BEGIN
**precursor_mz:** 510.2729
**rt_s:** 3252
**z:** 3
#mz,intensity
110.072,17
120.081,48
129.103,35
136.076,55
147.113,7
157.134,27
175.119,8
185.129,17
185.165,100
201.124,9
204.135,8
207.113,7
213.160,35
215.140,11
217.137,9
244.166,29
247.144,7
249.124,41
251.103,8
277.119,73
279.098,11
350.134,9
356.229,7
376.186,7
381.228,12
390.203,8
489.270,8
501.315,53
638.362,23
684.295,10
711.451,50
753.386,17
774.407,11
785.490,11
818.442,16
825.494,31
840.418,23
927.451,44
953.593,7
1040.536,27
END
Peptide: LVFEISSDGSIHPK
Estimated confidence: 0.99
Chemical formula: C69H109N17O22 | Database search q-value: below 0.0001 | Neutral mass: 1527.797 Da | Order not shown by the fragments: L1-V2, F3-E4, G9-I11
Peaks accounted for: 110.072: imm(H); 120.081: imm(F); 129.103: y1-H2O; 147.113: y1; 185.165: a2; 201.124: internal IS; 213.160: b2; 244.166: y2; 247.144: internal VF; 249.124: internal FE-CO; 277.119: internal FE; 376.186: internal VFE; 381.228: y3; 390.203: internal FEI; 489.270: b4; 638.362: y6; 753.386: y7; 840.418: y8; 927.451: y9; 1040.536: y10

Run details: Species sampled: Maribacter sp. MAR_2009_72. The study asks how particle-associated Maribacter strains degrade laminarin without a canonical polysaccharide utilization locus. Maribacter sp. MAR_2009_72 was grown on limiting casamino acids alone or with added laminarin, glucose or galactose, in triplicate cultures, and whole-cell proteomes were compared. Sample conditions: strain: MAR_2009_72 (DSM 29384); material: cells; medium: HaHa_100V with 0.3 g/L casamino acids; treatment: galactose; dose: 2 g/L; time: harvest at OD600 0.25. Digestion of the proteins employed trypsin. Peptides were fragmented with HCD and the spectra were recorded on Q Exactive HF.